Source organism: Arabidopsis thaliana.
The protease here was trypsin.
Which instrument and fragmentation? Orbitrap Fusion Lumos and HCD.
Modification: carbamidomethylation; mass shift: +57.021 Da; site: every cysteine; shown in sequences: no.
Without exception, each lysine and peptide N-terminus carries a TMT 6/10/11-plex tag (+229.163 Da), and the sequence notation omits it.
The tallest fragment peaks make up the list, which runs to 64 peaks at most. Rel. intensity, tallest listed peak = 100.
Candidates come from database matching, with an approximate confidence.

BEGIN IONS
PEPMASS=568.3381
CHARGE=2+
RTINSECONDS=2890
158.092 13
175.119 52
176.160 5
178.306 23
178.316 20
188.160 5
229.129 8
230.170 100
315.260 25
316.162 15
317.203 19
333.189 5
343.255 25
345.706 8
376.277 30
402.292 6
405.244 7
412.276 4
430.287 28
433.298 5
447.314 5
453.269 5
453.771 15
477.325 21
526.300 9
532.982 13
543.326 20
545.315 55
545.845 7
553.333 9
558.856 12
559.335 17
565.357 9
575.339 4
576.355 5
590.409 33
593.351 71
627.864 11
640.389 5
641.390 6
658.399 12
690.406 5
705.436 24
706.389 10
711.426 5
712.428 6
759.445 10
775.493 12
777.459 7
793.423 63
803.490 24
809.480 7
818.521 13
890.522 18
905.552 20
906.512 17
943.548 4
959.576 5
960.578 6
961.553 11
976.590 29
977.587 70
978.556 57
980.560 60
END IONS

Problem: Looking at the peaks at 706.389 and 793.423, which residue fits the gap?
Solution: Delta = 87.034; match: serine (S) (residue mass 87.032).

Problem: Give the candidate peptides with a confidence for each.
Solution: ISYPISAR (prob. 0.99)

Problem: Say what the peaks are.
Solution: 158.092: y1-NH3, 175.119: y1, 229.129: y2-NH3, 230.170: tag ion, 315.260: a1, 316.162: y3-NH3, 333.189: y3, 343.255: b1, 402.292: a2, 412.276: b2-H2O, 430.287: b2, 526.300: y5-NH3, 543.326: y5, 559.335: parent-H2O++, 565.357: a3, 575.339: b3-H2O, 593.351: b3, 690.406: b4, 706.389: y6, 775.493: a5, 793.423: y7, 803.490: b5, 890.522: b6, 943.548: b7-H2O, 961.553: b7

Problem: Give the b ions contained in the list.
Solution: b1, b2, b3, b4, b5, b6 and b7.

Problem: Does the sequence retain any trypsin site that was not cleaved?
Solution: No missed sites.

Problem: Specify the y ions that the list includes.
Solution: y1, y3, y5, y6 and y7.

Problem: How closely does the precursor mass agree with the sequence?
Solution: Calculated m/z 568.3373 implies an error of +1.5 ppm.